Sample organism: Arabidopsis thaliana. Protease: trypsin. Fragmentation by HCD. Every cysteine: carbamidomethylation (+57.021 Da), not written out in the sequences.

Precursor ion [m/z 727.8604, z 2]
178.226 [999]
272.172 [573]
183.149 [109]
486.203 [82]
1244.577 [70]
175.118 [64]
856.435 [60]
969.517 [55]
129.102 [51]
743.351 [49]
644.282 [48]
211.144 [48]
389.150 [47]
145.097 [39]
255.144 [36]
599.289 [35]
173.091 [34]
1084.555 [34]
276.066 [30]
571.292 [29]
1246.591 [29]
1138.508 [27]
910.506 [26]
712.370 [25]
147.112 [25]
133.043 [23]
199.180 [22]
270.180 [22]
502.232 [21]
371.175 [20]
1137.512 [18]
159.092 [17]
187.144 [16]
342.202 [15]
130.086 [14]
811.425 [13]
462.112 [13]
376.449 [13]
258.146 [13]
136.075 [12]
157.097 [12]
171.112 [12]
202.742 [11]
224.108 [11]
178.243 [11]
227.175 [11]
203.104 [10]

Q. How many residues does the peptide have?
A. 12 residues long.

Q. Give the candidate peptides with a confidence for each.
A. PLCDLLVCPDPR
Probability: 0.99

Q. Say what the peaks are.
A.
m/z 272.172: y2
m/z 183.149: a2
m/z 486.203: b4
m/z 1244.577: y10
m/z 175.118: y1
m/z 856.435: y7
m/z 969.517: y8
m/z 743.351: y6
m/z 644.282: y5
m/z 211.144: b2
m/z 389.150: LCD internal
m/z 255.144: y2-NH3
m/z 599.289: b5
m/z 1084.555: y9
m/z 276.066: CD internal
m/z 571.292: a5
m/z 712.370: b6
m/z 133.043: C(cam) immonium
m/z 199.180: LL-CO internal
m/z 502.232: LCDL internal
m/z 371.175: b3
m/z 342.202: DLL internal
m/z 227.175: LL internal

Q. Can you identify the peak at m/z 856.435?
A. The signal at m/z 856.435 corresponds to y7, namely the last 7 residues (LVCPDPR), charge 1+.

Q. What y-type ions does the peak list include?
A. y1, y2, y5, y6, y7, y8, y9 and y10.

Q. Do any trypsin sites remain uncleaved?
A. Missed sites: 0.

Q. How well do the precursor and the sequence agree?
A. By calculation the m/z is 727.8602, which means an error of +0.3 ppm.